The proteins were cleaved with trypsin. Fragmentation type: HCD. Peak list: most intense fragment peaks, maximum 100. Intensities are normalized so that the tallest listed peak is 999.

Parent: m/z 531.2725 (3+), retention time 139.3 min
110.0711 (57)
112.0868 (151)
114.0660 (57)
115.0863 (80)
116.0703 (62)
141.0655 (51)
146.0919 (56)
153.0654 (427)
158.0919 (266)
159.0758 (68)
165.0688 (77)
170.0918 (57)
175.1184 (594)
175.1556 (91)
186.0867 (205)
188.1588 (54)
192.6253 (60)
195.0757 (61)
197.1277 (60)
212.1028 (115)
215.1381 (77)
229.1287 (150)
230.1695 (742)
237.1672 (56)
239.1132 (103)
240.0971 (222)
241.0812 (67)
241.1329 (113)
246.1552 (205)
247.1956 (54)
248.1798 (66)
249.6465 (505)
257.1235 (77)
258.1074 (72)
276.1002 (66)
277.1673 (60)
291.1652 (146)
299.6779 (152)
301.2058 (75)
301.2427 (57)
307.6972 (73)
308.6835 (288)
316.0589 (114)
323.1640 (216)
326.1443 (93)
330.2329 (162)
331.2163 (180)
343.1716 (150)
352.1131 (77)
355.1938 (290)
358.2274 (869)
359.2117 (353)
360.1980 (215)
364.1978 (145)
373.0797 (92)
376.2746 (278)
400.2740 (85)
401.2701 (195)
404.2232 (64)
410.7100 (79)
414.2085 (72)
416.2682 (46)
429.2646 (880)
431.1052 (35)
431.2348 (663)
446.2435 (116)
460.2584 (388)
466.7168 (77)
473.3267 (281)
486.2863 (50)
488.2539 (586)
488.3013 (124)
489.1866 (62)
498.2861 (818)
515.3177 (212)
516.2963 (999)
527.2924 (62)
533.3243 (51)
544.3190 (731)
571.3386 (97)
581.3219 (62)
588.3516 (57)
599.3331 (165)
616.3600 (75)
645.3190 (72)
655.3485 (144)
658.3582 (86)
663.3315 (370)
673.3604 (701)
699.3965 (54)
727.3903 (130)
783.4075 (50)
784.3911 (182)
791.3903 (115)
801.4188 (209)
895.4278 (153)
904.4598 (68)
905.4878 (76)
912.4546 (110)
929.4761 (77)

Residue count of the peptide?
A total of 12 residues.

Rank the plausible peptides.
* [TMT6plex]-QASM[Oxidation]QQELANAR [0.99]

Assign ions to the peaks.
immonium R-NH3 = 112.0868 | int AS-H2O = 141.0655 | y1-NH3 = 158.0919 | int AS = 159.0758 | y1 = 175.1184 | int AN = 186.0867 | y2-NH3 = 229.1287 | cleaved tag = 230.1695 | int QE-H2O = 240.0971 | y2 = 246.1552 | int QQ = 257.1235 | int QE = 258.1074 | int M[Oxidation]Q = 276.1002 | a1 = 330.2329 | y3-NH3 = 343.1716 | b1 = 358.2274 | y3 = 360.1980 | a2 = 401.2701 | y4-NH3 = 414.2085 | b2 = 429.2646 | y4 = 431.2348 | a3 = 488.3013 | b3-H2O = 498.2861 | b3 = 516.2963 | y5-NH3 = 527.2924 | y5 = 544.3190 | b4-CH4SO = 599.3331 | b4-H2O = 645.3190 | y6-H2O = 655.3485 | b4 = 663.3315 | y6 = 673.3604 | b5-CH4SO = 727.3903 | y7-H2O = 783.4075 | y7-NH3 = 784.3911 | b5 = 791.3903 | y7 = 801.4188 | y8-NH3 = 912.4546 | y8 = 929.4761

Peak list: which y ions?
y1, y2, y3, y4, y5, y6, y7 and y8.

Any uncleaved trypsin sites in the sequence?
No missed sites.

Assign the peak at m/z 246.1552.
The peak at m/z 246.1552 is y2: the last 2 residues (AR), charge 1+.

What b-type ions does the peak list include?
b1, b2, b3, b4 and b5.